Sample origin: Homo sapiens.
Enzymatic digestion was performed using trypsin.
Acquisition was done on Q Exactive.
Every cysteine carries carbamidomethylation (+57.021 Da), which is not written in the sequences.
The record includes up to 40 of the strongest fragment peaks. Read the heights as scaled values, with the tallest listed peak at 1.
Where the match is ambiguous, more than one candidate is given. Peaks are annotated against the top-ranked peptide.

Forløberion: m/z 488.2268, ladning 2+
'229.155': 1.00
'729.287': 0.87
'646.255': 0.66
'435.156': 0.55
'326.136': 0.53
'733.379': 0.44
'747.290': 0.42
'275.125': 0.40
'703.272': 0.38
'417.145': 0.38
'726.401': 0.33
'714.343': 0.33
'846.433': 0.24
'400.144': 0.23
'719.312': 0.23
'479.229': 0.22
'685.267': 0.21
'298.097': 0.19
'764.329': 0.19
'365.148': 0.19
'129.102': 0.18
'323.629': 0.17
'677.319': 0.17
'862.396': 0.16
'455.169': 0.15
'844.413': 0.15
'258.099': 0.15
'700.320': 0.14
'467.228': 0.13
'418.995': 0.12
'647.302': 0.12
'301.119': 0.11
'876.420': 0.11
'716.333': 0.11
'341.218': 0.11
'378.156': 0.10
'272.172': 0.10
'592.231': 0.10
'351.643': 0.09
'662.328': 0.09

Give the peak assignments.
* 229.155 = y2
* 729.287 = b6-H2O
* 646.255 = b5
* 435.156 = b3
* 275.125 = b2
* 417.145 = b3-H2O
* 298.097 = int HC
* 365.148 = b6-H2O 2+
* 323.629 = b5 2+

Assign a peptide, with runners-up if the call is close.
HHCPNTPI
Est. probability: 95%

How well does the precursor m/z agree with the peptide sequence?
Computed m/z 488.2269, giving -0.2 ppm error.

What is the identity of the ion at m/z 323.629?
m/z 323.629 = b5 2+; the first 5 residues (HHCPN), charge 2+.

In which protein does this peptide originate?
Ras-related C3 botulinum toxin substrate 1 (RAC1, P63000), residues 103 to 110.